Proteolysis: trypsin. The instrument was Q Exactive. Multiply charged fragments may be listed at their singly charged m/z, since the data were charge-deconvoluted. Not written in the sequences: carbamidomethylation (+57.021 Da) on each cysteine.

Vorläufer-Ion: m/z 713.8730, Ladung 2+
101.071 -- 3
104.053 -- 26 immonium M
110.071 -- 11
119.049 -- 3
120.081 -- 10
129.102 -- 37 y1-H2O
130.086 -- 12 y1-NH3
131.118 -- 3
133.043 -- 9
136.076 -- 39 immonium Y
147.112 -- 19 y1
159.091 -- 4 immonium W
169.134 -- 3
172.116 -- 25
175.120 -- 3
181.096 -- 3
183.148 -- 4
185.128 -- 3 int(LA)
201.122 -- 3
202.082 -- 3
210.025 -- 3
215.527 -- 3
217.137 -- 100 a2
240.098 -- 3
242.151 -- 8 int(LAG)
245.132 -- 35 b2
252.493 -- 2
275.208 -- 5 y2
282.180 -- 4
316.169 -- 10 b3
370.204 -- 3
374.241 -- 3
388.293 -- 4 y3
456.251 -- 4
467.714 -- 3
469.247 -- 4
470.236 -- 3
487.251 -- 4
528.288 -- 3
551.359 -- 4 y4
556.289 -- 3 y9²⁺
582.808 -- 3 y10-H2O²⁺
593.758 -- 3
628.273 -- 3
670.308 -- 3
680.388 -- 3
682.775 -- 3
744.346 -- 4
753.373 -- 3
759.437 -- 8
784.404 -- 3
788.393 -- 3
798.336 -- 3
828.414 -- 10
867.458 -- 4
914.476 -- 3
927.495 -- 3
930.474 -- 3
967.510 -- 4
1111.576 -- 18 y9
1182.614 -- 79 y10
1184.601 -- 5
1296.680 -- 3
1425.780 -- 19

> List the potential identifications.
MLAGSTWEYLKK (0.99)

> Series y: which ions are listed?
y1, y2, y3, y4, y9 and y10.

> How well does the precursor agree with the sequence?
The m/z should be 713.8736 in theory, so the error is -0.8 ppm.

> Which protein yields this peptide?
ADF-H domain-containing protein (NEMVEDRAFT_v1g236760, A7RYS8), residues 117 to 128.